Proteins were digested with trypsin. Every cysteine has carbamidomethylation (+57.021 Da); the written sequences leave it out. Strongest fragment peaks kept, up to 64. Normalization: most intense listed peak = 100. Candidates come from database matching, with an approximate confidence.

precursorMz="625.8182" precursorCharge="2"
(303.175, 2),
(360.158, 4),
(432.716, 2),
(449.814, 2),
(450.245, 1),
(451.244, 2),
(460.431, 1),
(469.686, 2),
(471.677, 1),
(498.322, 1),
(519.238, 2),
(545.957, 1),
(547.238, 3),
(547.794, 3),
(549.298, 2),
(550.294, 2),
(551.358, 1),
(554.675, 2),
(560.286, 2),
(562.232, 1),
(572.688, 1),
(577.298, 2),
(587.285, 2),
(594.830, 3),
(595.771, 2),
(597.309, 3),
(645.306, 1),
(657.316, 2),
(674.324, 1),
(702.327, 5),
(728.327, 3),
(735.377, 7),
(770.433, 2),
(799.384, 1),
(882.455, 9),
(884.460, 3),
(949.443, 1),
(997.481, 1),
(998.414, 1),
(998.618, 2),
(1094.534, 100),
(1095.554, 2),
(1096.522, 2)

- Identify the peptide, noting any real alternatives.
  GVPDFWVTAMK
Conf.: 0.99
Other candidates: n/a

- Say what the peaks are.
  1094.534: y9
882.455: y7
735.377: y6
702.327: b6
360.158: internal PDF
597.309: y10++
549.298: y5
450.245: y4
645.306: internal PDFWV
997.481: y8

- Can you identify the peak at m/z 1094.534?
  m/z 1094.534 = y9; the last 9 residues (PDFWVTAMK), charge 1+.

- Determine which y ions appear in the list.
  y4, y5, y6, y7, y8, y9 and y10.

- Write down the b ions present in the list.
  b6.